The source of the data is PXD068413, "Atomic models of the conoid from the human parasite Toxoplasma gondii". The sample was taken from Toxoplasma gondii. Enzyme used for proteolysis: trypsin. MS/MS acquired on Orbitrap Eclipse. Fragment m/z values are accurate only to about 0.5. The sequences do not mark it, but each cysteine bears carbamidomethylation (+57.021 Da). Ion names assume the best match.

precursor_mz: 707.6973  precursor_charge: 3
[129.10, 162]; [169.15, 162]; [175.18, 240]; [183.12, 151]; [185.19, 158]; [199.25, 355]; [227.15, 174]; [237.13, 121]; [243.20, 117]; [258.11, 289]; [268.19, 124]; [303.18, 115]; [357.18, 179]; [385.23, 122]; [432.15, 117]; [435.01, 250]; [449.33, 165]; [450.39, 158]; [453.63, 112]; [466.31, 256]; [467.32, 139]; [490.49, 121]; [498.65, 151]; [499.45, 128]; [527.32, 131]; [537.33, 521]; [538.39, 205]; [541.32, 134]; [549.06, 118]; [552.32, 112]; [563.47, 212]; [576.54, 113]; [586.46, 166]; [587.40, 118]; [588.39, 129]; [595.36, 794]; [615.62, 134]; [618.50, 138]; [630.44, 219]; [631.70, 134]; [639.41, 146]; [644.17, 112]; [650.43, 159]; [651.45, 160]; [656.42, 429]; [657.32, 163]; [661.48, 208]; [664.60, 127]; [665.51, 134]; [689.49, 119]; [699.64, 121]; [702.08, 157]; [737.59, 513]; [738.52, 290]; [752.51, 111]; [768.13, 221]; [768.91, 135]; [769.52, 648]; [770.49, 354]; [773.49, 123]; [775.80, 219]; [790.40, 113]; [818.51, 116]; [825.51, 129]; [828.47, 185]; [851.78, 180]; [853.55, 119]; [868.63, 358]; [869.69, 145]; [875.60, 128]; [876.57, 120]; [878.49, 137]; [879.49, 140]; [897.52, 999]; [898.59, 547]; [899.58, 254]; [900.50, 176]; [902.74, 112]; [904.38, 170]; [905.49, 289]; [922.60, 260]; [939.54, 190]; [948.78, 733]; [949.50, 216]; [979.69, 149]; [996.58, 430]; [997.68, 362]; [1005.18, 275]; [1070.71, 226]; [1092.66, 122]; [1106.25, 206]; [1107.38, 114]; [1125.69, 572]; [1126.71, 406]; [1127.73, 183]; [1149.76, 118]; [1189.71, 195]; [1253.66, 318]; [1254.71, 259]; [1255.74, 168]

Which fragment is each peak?
175.18: y1 | 243.20: b2 | 303.18: y2 | 435.01: b8²⁺ | 449.33: y3-NH3 or y7²⁺ | 466.31: y3 | 537.33: y4 | 538.39: y4 M+1 | 563.47: y9²⁺ or b10²⁺ | 639.41: b6-NH3 | 650.43: y5 | 656.42: b6 | 657.32: b6 M+1 | 702.08: precursor-H2O³⁺ | 737.59: y6 | 738.52: y6 M+1 | 752.51: b7-NH3 | 769.52: b7 | 770.49: b7 M+1 | 790.40: y13²⁺ | 828.47: b15²⁺ | 868.63: b8 | 869.69: b8 M+1 | 879.49: y7-H2O | 897.52: y7 | 898.59: y7 M+1 | 996.58: y8 | 1125.69: b10 or y9 | 1253.66: y10 | 1254.71: y10 M+1

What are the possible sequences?
NKLDANIVQEVCSLAYQR (0.99)

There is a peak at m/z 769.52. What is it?
m/z 769.52 corresponds to b7, i.e. the first 7 residues (NKLDANI), charge 1+.

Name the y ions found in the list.
y1, y2, y3, y4, y5, y6, y7, y8, y10 and y13.

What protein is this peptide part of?
ALG11 mannosyltransferase N-terminal domain-containing protein (TGME49_246982, S8EV72), residues 690 to 707.